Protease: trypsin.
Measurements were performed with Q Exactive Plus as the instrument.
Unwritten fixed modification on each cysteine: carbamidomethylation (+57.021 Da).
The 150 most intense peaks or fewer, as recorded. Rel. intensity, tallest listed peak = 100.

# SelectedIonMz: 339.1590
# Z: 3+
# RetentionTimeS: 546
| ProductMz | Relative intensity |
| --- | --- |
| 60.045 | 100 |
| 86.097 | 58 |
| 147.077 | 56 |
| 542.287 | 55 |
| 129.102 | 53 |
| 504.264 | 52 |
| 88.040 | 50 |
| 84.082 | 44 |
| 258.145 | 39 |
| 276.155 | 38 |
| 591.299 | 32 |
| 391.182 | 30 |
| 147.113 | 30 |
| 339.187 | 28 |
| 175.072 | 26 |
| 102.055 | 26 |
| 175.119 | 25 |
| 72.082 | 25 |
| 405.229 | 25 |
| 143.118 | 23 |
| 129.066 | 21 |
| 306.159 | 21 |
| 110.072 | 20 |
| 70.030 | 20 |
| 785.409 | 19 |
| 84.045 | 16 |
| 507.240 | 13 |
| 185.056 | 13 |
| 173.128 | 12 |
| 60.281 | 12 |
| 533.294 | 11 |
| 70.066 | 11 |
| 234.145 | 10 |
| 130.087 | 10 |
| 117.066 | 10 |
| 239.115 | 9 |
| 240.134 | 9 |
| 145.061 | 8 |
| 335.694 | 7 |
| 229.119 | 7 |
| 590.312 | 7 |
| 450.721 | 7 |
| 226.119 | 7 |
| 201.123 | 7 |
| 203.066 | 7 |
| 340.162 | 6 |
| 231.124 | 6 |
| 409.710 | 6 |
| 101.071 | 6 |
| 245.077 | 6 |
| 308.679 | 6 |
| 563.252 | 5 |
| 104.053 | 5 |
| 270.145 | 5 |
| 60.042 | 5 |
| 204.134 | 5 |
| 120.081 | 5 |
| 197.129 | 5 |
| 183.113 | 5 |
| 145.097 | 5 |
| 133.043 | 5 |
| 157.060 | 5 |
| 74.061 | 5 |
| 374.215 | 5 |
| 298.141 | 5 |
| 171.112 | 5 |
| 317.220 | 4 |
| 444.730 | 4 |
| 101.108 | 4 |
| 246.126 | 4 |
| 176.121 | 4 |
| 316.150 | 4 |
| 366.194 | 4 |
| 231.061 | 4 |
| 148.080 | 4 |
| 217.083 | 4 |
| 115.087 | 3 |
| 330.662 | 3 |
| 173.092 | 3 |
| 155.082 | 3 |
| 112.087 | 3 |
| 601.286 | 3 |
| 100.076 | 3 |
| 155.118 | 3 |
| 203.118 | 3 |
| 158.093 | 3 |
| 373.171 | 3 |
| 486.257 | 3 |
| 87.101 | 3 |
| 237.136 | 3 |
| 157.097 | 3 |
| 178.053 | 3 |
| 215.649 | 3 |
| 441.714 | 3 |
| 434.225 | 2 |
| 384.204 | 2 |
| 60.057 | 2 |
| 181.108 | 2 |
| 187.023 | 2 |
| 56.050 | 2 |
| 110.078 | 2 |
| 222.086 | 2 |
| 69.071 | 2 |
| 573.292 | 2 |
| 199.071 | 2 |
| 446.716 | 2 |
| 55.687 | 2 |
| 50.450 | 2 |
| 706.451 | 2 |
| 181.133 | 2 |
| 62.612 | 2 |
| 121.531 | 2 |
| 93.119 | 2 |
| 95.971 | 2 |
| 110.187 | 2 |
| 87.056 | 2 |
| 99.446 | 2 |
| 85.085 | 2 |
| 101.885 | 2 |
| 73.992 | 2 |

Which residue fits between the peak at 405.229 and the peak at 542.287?
The gap equals 137.058 and corresponds to histidine (H), which has a residue mass of 137.059.

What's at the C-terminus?
Arginine (R).

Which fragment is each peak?
y1 +R at 175.12, y2 +M at 306.16, y3 +V at 405.23, y3++ at 203.12, y4 +H at 542.29, y5++ +K at 335.69, y6 +D at 785.41, y7++ +D at 450.72, b2 +DD at 231.06, y1-NH3 at 158.09, y6-H2O++ at 384.20, y7-H2O++ at 441.71, a1 at 88.04, a2 at 203.07, immonium V at 72.08, immonium K-NH3 at 84.08, immonium K at 101.11, immonium M at 104.05, immonium H at 110.07, immonium R-NH3 at 112.09, immonium K-NH3 isotope at 85.09, y1 isotope at 176.12

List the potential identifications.
DDDKHVMR, probability 0.99

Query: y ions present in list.
y1, y2, y3, y4, y5, y6 and y7.

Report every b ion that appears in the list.
b2.

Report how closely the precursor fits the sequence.
Calculation gives m/z 339.1590, hence an error of -0.1 ppm.